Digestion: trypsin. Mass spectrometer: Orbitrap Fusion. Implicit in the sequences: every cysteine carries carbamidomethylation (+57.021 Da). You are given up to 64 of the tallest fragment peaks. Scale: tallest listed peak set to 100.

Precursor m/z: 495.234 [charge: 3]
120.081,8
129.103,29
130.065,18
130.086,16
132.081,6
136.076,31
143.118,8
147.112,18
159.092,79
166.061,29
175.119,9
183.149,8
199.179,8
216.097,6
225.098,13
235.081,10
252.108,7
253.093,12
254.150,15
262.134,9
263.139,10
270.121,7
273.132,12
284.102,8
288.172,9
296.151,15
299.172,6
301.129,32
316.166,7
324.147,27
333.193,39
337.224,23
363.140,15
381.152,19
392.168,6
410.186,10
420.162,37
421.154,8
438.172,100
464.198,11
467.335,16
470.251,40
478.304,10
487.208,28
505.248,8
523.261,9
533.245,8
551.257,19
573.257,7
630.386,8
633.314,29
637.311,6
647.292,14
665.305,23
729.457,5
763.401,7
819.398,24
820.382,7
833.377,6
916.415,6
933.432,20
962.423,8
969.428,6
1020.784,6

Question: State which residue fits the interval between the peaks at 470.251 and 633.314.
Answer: The gap is 163.063, which matches tyrosine (Y), residue mass 163.063.

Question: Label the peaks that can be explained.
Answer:
  147.112 y1
  333.193 y2
  470.251 y3
  633.314 y4
  819.398 y5
  933.432 y6
  166.061 b1
  253.093 b2
  381.152 b3
  438.172 b4
  551.257 b5
  665.305 b6
  129.103 y1-H2O
  130.086 y1-NH3
  316.166 y2-NH3
  916.415 y6-NH3
  235.081 b2-H2O
  363.140 b3-H2O
  420.162 b4-H2O
  533.245 b5-H2O
  647.292 b6-H2O
  324.147 b6-H2O^2+
  833.377 b7-H2O
  225.098 a2
  523.261 a5
  216.097 internal SQ
  299.172 internal QGI
  301.129 internal NW
  487.208 internal WYH
  136.076 imm. Y
  159.092 imm. W

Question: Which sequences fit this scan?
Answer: [Formyl]-HSQGINWYHWK (probable)

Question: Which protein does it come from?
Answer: Tenascin-R (Tnr, Q8BYI9), residues 1317 to 1327.

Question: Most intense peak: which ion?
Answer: m/z 438.172 is identified as b4, representing the first 4 residues (HSQG), charge 1+.